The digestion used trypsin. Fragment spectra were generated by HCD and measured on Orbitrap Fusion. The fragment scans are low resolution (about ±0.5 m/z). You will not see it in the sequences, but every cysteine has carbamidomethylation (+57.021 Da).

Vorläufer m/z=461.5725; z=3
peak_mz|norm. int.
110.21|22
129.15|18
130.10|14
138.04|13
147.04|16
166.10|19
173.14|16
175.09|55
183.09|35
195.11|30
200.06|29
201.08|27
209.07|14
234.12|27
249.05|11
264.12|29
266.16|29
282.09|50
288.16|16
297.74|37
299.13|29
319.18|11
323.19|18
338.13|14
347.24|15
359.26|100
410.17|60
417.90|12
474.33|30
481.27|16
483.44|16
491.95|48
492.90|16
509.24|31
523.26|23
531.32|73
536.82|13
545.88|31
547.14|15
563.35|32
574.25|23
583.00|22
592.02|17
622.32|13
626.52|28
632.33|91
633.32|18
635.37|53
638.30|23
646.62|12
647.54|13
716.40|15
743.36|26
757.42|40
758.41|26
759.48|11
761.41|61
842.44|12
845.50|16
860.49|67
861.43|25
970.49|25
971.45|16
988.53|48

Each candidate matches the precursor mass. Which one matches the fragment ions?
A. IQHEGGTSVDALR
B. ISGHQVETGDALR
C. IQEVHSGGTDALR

B = ISGHQVETGDALR.

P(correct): 99%
Peak assignments: 359.26 y3, 632.33 y6, 531.32 y5, 860.49 y8, 761.41 y7, 175.09 y1, 635.37 y12++, 988.53 y9, 183.09 b2-H2O, 563.35 y10++, 474.33 y4, 266.16 y5++, 626.52 y12-H2O++, 743.36 y7-H2O, 861.43 y8 13C, 970.49 y9-H2O, 523.26 b5, 110.21 imm. H, 583.00 y11-H2O++, 633.32 y6 13C, 592.02 y11++, 173.14 a2, 288.16 y2, 971.45 y9-H2O 13C, 622.32 b6, 842.44 y8-H2O